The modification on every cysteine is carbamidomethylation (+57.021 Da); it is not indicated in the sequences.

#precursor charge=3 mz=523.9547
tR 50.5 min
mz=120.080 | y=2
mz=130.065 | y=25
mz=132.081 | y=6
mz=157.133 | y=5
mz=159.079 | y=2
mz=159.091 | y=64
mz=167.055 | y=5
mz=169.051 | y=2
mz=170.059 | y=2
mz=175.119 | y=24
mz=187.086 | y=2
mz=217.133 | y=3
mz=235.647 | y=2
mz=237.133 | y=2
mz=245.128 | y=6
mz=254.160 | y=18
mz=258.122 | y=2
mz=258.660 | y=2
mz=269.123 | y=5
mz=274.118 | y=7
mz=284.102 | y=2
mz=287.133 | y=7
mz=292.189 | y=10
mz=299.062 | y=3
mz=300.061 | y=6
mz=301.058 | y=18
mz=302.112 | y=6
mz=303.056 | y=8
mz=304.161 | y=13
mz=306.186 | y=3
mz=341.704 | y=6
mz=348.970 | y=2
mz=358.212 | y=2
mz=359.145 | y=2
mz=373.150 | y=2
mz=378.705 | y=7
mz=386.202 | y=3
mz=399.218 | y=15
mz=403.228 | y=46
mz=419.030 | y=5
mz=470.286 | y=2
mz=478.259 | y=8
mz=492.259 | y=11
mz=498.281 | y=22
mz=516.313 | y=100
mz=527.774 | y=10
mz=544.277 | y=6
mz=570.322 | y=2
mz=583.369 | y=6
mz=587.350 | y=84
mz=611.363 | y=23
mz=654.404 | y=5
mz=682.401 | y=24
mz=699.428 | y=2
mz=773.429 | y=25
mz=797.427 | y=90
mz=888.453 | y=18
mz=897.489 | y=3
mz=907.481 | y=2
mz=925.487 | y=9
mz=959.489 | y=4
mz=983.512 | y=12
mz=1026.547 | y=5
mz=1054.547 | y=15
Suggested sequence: PRPFLADWALVER, 99%
PTMs: none | Elemental formula: C74H112N20O18 | Error: -2.6 ppm | Protein match: Fibronectin type III domain-containing protein 11 (FNDC11, Q9BVV2) | Protein's organism: Homo sapiens
Matched peaks:
120.08: Imm-F
159.09: Imm-W
175.12: y1
217.13: int PF-CO
237.13: b2-NH3
245.13: int PF
254.16: b2
258.12: int WA
258.66: y4²⁺
274.12: int DW-CO
287.13: y2-NH3
302.11: int DW
304.16: y2
306.19: b5²⁺
341.70: b6²⁺
358.21: int PFL
373.15: int ADW
378.71: y6-NH3²⁺
386.20: y3-NH3
399.22: b7²⁺
403.23: y3
470.29: a4
492.26: b8²⁺
498.28: b4
516.31: y4
527.77: b9²⁺
544.28: int PFLAD
570.32: y5-NH3
583.37: a5
587.35: y5
611.36: b5
654.40: a6
682.40: b6
773.43: y6
797.43: b7
888.45: y7
959.49: y8
983.51: b8
1026.55: a9
1054.55: b9

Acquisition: The sample was taken from Homo sapiens. Peptide fragmentation: HCD.